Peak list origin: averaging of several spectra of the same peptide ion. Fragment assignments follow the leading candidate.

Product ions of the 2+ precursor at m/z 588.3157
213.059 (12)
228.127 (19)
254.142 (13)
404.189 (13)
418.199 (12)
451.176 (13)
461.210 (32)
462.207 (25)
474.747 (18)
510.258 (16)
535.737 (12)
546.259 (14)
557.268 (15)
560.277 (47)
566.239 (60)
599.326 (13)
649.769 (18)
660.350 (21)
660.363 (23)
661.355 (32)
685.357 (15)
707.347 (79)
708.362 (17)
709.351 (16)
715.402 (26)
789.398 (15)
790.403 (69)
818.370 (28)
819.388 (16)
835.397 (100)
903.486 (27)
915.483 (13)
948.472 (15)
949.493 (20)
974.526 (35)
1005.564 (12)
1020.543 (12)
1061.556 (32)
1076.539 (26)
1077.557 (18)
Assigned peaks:
mz,ion
228.127,b3
254.142,int(VGP)
404.189,y3
418.199,y7²⁺
461.210,y4
474.747,y8²⁺
510.258,y9²⁺
560.277,y5
707.347,y6
708.362,y6 isotope
715.402,b7
818.370,y7-NH3
835.397,y7
948.472,y8
1076.539,y10
1077.557,y10 isotope
Interpretation: VGAIQFVGPC[Carbamidomethyl]K 99%
Molecular formula: C53H86N14O14S; Theoretical neutral mass: 1174.6169 Da; Cleavages seen: 8 of 10; Order taken from the database: P9-K11

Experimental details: The origin of the sample is Zea mays. Method used for fragmentation: CID.